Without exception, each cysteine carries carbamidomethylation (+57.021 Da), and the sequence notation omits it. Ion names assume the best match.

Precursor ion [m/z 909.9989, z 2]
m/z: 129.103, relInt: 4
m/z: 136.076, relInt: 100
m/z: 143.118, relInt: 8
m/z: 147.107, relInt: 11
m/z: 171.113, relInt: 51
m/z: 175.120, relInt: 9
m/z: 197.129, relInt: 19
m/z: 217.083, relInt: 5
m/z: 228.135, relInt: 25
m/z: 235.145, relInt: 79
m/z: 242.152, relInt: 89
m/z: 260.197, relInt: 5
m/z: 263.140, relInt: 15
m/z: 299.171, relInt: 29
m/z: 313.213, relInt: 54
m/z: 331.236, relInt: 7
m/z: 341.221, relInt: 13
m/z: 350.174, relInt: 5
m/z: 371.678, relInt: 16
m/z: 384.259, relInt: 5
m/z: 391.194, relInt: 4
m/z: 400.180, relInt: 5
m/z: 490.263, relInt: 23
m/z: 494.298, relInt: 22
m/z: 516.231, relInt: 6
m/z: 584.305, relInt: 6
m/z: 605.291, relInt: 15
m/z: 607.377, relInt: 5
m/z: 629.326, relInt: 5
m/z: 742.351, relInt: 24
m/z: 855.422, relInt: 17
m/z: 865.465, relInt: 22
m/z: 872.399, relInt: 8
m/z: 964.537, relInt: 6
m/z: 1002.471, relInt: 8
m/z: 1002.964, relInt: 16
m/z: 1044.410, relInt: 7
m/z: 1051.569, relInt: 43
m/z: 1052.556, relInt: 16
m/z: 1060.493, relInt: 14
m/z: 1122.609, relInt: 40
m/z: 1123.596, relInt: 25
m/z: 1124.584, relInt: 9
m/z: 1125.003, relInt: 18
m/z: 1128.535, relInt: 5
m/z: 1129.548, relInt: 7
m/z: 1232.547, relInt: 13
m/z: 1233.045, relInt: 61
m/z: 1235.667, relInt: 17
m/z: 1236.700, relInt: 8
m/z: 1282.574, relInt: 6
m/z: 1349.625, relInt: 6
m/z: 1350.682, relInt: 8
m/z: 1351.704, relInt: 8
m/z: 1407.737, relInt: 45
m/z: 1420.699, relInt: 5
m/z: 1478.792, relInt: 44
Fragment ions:
260.197	y2 +LK
331.236	y3 +A
494.298	y4 +Y
607.377	y5 +I
865.465	y7 +EE
964.537	y8 +V
1051.569	y9 +S
1122.609	y10 +A
1407.737	y13 +GDL
1478.792	y14 +A
171.113	b2 +IG
242.152	b3 +A
341.221	b4 +V
584.305	b7 +AGD
129.103	y1-H2O
143.118	a2
228.135	int(GAV)
299.171	int(GAVA)
136.076	imm. Y
Matches: {"IGAVAGDLASVEEIYALK": 0.99}
Mods: none
Chemical formula: C82H135N19O27
Error: +3.2 ppm
Share of listed intensity explained: 49%
Organism: Brucella abortus
Measured neutral mass: 1817.983 Da

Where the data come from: Biological source: Brucella abortus. Experimental condition: strain: 104-M; material: cells. enzyme=trypsin. Measurements were performed with Q Exactive as the instrument.